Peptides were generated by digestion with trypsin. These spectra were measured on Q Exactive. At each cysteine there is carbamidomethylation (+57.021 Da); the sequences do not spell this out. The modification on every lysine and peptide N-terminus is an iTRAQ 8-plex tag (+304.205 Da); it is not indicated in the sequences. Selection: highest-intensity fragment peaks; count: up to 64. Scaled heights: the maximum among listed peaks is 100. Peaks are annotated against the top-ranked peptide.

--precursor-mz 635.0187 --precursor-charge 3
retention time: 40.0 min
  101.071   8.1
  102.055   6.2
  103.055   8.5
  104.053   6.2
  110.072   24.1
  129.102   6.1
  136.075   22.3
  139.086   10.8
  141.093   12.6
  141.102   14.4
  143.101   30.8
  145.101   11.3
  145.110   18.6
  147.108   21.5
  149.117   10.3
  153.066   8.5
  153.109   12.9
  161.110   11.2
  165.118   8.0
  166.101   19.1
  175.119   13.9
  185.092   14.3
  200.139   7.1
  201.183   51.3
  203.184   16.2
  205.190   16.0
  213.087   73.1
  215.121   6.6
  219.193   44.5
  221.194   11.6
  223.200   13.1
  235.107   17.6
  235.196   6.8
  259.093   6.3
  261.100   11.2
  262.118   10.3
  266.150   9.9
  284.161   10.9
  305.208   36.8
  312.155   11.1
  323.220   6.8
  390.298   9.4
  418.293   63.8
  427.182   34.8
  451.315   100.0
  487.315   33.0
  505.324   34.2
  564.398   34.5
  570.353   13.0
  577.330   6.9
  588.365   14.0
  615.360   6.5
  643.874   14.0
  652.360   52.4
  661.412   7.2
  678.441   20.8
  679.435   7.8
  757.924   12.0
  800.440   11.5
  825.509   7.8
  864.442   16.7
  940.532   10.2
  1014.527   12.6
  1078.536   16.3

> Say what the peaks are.
104.053 -> M immonium | 305.208 -> tag ion | 312.155 -> PDV internal | 390.298 -> a1 | 418.293 -> b1 | 427.182 -> PDVD internal | 451.315 -> y1 | 487.315 -> b2-H2O | 505.324 -> b2 | 564.398 -> y2 | 588.365 -> b3-CH4SO | 652.360 -> b3 | 661.412 -> y3-NH3 | 678.441 -> y3 | 800.440 -> b5-CH4SO | 825.509 -> y4 | 864.442 -> b5 | 940.532 -> y5 | 1014.527 -> b7-CH4SO | 1078.536 -> b7

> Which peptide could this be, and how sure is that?
ISM(ox)PDVDFNLK
Confidence: firm, 99%

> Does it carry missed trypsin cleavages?
None present.

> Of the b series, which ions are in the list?
b1, b2, b3, b5 and b7.

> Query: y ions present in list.
y1, y2, y3, y4 and y5.